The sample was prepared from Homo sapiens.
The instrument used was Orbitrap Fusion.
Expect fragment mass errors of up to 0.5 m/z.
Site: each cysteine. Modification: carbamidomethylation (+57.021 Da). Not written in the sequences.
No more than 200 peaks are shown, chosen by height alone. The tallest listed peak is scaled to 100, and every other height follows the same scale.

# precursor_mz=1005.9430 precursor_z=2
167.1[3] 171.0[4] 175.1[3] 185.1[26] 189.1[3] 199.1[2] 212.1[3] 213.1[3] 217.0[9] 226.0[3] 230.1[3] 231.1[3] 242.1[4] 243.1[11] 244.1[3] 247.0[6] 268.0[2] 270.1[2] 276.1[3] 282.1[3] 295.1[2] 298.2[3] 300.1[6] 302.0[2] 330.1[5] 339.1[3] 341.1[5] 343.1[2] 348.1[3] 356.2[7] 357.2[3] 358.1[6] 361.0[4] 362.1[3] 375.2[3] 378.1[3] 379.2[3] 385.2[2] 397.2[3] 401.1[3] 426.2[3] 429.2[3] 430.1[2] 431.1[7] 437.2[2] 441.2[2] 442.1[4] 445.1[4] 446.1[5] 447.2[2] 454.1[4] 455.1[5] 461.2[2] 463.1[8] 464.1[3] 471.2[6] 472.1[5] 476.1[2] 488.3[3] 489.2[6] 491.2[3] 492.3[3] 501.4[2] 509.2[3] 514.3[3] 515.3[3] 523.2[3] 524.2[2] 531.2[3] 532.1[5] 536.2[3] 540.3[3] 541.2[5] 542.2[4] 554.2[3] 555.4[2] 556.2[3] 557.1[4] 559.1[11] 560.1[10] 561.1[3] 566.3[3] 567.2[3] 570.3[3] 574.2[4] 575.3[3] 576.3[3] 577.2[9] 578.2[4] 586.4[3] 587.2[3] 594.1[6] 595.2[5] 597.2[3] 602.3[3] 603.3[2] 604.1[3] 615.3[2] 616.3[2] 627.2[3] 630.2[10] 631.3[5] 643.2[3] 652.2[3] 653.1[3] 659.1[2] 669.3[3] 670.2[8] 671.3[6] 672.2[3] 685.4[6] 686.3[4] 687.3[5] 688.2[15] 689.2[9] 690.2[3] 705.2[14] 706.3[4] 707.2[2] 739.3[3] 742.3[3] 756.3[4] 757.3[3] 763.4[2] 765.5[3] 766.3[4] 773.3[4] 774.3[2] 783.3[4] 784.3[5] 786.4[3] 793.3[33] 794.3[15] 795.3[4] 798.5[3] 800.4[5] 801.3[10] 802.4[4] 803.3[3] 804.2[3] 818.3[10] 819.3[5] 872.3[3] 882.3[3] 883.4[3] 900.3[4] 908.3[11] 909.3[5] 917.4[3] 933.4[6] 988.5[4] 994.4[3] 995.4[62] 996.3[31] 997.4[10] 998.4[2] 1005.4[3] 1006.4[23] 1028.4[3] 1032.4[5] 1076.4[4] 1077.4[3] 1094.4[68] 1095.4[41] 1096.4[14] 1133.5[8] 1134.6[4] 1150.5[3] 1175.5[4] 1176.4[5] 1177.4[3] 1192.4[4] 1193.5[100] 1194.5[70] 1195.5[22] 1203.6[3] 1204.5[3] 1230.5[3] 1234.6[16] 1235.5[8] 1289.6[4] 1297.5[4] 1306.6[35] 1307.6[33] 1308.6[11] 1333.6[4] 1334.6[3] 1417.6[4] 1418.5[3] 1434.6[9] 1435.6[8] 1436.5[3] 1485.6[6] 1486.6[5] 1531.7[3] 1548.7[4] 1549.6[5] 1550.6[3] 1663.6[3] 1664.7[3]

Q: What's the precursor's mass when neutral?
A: 2009.871 Da, calculated as (m/z − 1.00728) × 2.

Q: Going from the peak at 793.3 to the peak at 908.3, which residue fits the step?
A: Spacing 115.0 -> aspartate (D), residue mass 115.0.

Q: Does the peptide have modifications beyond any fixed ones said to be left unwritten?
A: Yes, this peptide carries a heavy SILAC label on R17.

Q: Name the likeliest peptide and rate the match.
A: TDMDNQIVVSDYAQMDR(+10.01)
Posterior probability: 0.99
Next best: none close

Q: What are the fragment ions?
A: y10 (1193.5) | y10+i (1194.5) | y9 (1094.4) | y8 (995.4) | y9+i (1095.4) | y11 (1306.6) | y6 (793.3) | y11+i (1307.6) | y8+i (996.3) | y1 (185.1) | y6+i (794.3) | b6-NH3 (688.2) | b6 (705.2) | b5-H2O or y4 (559.1) | y7 (908.3) | b7-NH3 (801.3) | y5 (630.2) | b7 (818.3) | b2 (217.0) | y12 (1434.6) | b5 (577.2) | b4 (463.1) | y3 (431.1) | y2 (300.1) | b3-H2O (330.1) | y4-H2O (541.2) | b6-H2O (687.3) | y7+i (909.3) | b7+i (819.3) | y5+i (631.3) | y10-NH3 (1176.4) | b7-H2O (800.4) | y9-H2O (1076.4) | b4-H2O (445.1) | b6+i (706.3) | y10-H2O (1175.5) | b7-NH3+i (802.4) | y13 (1548.7) | y12-NH3 (1417.6) | b5+i (578.2) | b8-NH3 (900.3) | b8 (917.4) | a2 (189.1) | y1-H2O (167.1) | b3 (348.1) | b4+i (464.1) | y12-NH3+i (1418.5) | y13-NH3 (1531.7) | y10-NH3+i (1177.4) | y2-H2O (282.1) | b2-H2O (199.1)

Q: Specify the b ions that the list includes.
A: b2, b3, b4, b5, b6, b7 and b8.

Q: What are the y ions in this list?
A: y1, y2, y3, y5, y6, y7, y8, y9, y10, y11, y12 and y13.